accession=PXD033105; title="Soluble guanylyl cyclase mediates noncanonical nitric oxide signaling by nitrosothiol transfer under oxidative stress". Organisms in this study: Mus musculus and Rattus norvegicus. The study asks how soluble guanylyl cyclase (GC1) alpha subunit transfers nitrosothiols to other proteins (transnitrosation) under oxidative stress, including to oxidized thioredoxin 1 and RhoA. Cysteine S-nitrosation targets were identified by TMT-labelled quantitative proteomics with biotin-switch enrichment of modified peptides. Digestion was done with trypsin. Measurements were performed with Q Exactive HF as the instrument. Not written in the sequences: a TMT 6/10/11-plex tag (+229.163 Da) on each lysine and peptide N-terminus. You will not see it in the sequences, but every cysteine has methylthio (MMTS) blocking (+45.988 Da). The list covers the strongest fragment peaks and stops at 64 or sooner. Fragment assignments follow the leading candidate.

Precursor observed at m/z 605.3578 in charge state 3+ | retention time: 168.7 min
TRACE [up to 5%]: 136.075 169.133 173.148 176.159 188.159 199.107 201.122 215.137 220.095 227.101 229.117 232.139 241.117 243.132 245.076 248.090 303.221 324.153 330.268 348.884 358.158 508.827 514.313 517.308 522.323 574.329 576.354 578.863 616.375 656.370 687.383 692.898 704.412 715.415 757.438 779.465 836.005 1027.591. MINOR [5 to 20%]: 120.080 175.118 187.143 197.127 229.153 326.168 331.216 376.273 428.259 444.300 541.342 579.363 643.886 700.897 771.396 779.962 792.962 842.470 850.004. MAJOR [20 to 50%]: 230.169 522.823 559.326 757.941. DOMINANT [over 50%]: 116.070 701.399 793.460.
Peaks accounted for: 116.070: y1, 229.153: y2, 331.216: b1, 444.300: b2, 559.326: b3, 687.383: b4, 522.823: b5^2, 579.363: b6^2, 643.886: b7^2, 701.399: b8^2, 757.941: b9^2, 793.460: b10^2, 850.004: b11^2, 514.313: b5-17^2, 303.221: a1, 201.122: internal LD-28, 215.137: internal LE-28, 229.117: internal LD, 243.132: internal LE, 245.076: internal ED, 358.158: internal LED, 715.415: internal KLED, 230.169: intact tag
Possible peptides:
#1 TLDQKLEDIALP (confidence 99%)
PTMs: only the fixed ones; Chemical formula: C76[13C]8H142N16[15N]2O25; Bonds covered: 11 of 11; Protein: Syntaxin-binding protein 2 (Stxbp2, Q62753); Protein positions: 583-594